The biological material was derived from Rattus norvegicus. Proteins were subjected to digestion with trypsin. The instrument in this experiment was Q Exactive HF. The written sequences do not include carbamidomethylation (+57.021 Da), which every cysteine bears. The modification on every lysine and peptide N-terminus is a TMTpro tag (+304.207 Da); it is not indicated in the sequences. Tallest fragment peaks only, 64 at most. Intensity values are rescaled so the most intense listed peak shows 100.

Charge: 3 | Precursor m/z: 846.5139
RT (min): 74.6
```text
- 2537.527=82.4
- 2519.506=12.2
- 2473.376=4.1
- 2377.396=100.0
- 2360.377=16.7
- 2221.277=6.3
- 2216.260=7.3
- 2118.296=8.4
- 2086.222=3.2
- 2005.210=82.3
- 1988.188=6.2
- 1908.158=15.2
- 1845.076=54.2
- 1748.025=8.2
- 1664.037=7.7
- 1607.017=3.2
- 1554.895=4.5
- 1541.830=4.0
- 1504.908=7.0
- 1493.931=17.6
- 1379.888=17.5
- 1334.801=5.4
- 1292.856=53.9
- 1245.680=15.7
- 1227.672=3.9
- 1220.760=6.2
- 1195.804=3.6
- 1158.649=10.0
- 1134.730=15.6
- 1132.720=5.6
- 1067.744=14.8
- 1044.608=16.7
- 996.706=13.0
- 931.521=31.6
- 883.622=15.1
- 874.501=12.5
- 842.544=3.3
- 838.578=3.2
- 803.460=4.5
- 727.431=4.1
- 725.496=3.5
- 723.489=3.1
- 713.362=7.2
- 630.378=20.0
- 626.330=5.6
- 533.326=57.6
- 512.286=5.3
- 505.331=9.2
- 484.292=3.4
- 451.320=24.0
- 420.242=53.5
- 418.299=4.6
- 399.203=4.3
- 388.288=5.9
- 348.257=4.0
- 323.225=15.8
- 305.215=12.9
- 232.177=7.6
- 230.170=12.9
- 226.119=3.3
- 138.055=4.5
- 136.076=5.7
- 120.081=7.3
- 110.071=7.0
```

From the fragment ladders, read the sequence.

The neutral mass of the precursor (m/z 846.5139, 3+) is 2536.520 Da.

We read the y series from the C-terminus, starting from water plus a proton (19.018):
y1 451.320: +432.302 = K(+304.21)
y2 883.622: +432.302 = K(+304.21)
y3 996.706: +113.084 = L/I
y4 1067.744: +71.038 = A
y5 1195.804: +128.060 = Q
y6 1292.856: +97.052 = P
y7 1379.888: +87.032 = S
y8 1493.931: +114.043 = N
y9 1607.017: +113.086 = L/I
y10 1664.037: +57.020 = G
y12 1908.158: +244.121 = a gap that fits F + P, or L/I + M (order open)
y13 2005.210: +97.052 = P
y14 2118.296: +113.086 = L/I
From the final y ion to the whole peptide (MH+): 419.23 = D with the terminal +304.21

Starting from a proton (1.007), the b series reads from the N-terminus:
b1 420.242: +419.235 = D with the terminal +304.21
b2 533.326: +113.084 = L/I
b3 630.378: +97.052 = P
b4 727.431: +97.053 = P
b5 874.501: +147.070 = F
b6 931.521: +57.020 = G
b7 1044.608: +113.087 = L/I
b8 1158.649: +114.041 = N
b9 1245.680: +87.031 = S
b ion 1541.830: +296.150 = residues not identified by this step
What remains between the final b ion and the whole peptide (MH+, less water)? 977.69 = residues not identified by this step

This spectrum was matched to DLPPFGINSPQALKK, which has a computed mass of 2536.520 Da. The mass differences alone cannot distinguish L from I.

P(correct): 0.99
Assignments:
m/z 120.081: F immonium
m/z 226.119: int(PQ)
m/z 305.215: tag ion
m/z 399.203: int(PPFG)
m/z 420.242: b1
m/z 451.320: y1
m/z 505.331: a2
m/z 512.286: int(PPFGI)
m/z 533.326: b2
m/z 626.330: int(PPFGIN)
m/z 630.378: b3
m/z 727.431: b4
m/z 842.544: int(PQALK)
m/z 874.501: b5
m/z 883.622: y2
m/z 931.521: b6
m/z 996.706: y3
m/z 1044.608: b7
m/z 1067.744: y4
m/z 1158.649: b8
m/z 1195.804: y5
m/z 1227.672: b9-H2O
m/z 1245.680: b9
m/z 1292.856: y6
m/z 1379.888: y7
m/z 1493.931: y8
m/z 1541.830: b12
m/z 1607.017: y9
m/z 1664.037: y10
m/z 1908.158: y12
m/z 1988.188: y13-NH3
m/z 2005.210: y13
m/z 2118.296: y14
m/z 2537.527: prec